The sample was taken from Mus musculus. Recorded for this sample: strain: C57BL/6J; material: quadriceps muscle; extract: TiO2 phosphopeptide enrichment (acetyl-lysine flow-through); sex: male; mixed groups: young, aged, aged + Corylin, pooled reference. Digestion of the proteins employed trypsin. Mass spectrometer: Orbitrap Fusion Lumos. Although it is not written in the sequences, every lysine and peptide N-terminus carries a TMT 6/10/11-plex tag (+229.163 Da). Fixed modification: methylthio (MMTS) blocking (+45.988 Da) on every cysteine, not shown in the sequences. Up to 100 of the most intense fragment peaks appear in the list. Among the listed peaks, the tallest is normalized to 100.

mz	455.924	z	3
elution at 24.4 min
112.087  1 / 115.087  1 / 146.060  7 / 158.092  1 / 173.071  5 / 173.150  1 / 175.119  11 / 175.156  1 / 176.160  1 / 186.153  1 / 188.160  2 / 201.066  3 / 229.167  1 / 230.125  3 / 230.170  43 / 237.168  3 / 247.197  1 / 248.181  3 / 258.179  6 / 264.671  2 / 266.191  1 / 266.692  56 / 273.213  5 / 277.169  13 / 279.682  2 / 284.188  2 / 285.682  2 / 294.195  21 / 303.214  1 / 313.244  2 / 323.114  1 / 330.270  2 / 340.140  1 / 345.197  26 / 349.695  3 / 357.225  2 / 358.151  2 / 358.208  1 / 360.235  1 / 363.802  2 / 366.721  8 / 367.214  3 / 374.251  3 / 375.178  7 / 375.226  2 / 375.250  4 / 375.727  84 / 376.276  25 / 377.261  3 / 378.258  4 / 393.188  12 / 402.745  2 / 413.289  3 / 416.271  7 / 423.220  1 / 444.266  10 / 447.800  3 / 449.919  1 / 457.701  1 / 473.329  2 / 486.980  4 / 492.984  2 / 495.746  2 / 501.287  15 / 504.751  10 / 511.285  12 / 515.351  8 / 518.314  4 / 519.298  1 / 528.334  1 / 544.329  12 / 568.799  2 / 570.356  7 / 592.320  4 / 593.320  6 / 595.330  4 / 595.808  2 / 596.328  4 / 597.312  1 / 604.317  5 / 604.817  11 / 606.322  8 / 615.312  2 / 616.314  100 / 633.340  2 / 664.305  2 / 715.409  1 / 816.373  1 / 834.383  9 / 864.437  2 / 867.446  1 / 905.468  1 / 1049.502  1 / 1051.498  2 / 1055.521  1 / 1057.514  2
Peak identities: 376.276 -> y1+ +K | 266.692 -> y2++ +R | 375.727 -> y3++ +W(diox) | 511.285 -> y6++ +VGD | 345.197 -> b1+ +D | 444.266 -> b2+ +V | 501.287 -> b3+ +G | 616.314 -> b4+ +D | 834.383 -> b5+ +W(diox) | 495.746 -> b6++ +R | 515.351 -> y2-NH3+ | 258.179 -> y2-NH3++ | 367.214 -> y3-NH3++ | 905.468 -> y5-NH3+ | 816.373 -> b5-H2O+ | 416.271 -> a2+ | 449.919 -> parent-H2O+++ | 375.178 -> internal W(diox)R | 112.087 -> immonium R-NH3 | 230.170 -> whole tag
Putative peptide: DVGDW(diox)RK (90%)
Explained intensity: 61% | Bond coverage: 6 of 6 | Taxon: Mus musculus | Measured neutral mass: 1364.750 Da